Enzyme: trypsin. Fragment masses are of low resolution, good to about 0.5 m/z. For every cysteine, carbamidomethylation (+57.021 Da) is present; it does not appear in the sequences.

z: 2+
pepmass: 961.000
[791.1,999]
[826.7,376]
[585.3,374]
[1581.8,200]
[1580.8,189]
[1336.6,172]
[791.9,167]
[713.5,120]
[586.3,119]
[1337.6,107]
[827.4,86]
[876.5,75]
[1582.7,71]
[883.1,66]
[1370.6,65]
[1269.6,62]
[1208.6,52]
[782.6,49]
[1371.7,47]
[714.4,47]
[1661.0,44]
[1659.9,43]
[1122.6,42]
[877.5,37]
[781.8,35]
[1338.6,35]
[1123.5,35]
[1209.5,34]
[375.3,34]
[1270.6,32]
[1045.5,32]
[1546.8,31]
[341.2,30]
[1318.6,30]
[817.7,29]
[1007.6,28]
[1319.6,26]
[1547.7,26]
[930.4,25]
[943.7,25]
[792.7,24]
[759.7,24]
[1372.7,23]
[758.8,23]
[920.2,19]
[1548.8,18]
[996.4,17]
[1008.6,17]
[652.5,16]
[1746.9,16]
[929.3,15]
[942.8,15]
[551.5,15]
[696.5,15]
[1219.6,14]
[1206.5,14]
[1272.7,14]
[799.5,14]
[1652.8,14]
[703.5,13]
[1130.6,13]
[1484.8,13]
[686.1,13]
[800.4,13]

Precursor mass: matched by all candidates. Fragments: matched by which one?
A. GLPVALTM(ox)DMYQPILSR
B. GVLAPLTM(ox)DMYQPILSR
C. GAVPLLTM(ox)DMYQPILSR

The answer is B. How many b and y ions does each candidate match? 19 for A, 23 for B and 18 for C.

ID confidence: 0.99
Fragment assignments: b4 at 341.2; y3 at 375.3; y5 at 585.3; y5 13C at 586.3; b7 at 652.5; y6 at 713.5; y6 13C at 714.4; y13²⁺ at 791.1; b8 at 799.5; y14²⁺ at 826.7; y7 at 876.5; y7 13C at 877.5; y15²⁺ at 883.1; y8 at 1007.6; y8 13C at 1008.6; b10 at 1045.5; y9 at 1122.6; y9 13C at 1123.5; b11 at 1208.6; b11 13C at 1209.5; y10 at 1269.6; y10 13C at 1270.6; b12-H2O at 1318.6; b12 at 1336.6; b12 13C at 1337.6; y11 at 1370.6; y11 13C at 1371.7; b14 at 1546.8; b14 13C at 1547.7; y13 at 1580.8; y13 13C at 1581.8; b15 at 1659.9; b15 13C at 1661.0